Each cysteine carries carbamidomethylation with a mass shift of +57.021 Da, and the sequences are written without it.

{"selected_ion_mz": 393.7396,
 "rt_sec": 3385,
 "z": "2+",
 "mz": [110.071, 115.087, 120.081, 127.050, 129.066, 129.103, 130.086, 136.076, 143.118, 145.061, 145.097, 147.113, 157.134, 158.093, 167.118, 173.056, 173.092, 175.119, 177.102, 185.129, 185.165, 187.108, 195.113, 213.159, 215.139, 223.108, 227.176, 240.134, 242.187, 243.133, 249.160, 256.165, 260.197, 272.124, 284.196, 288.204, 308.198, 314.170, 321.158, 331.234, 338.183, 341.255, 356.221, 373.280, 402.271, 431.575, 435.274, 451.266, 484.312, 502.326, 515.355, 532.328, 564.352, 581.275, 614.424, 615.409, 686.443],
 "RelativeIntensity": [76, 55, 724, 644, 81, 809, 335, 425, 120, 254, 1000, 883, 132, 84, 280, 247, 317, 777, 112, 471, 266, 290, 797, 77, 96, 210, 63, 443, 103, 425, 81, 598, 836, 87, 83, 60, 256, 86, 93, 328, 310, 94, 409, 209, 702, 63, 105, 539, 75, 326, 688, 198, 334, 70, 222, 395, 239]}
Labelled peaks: y1 +K = 147.113 | y2 +L = 260.197 | y3 +A = 331.234 | y4 +A = 402.271 | y5 +L = 515.355 | y6 +V = 614.424 | b2 +GD = 173.056 | b3 +V = 272.124 | y1-H2O = 129.103 | y1-NH3 = 130.086 | y2-H2O = 242.187 | y7-H2O++ = 356.221 | a2 = 145.061 | internal LAA = 256.165 | internal VLA = 284.196
Proposed sequence: GDVLAALK
Probability correct: 99%
Calculated mass: 785.4647 Da
Mass error: -0.1 ppm
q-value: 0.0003
Protein match: Dihydrolipoamide acetyltransferase component of pyruvate dehydrogenase complex (LOC101257033, A0A3Q7IPV0)
Organism: Solanum lycopersicum

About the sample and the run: The biological source of the sample is Solanum lycopersicum. Proteomes of tomato Micro-Tom wild type and gh3 mutant stamens are compared. Stamens from 10 mm buds were sampled under normal conditions and after 5 days of heat stress. The design tests genotype and heat effects. Sample conditions: strain: Micro-Tom; material: stamens from 10 mm floral buds. Digestion was done with trypsin. Instrument for these spectra: Q Exactive.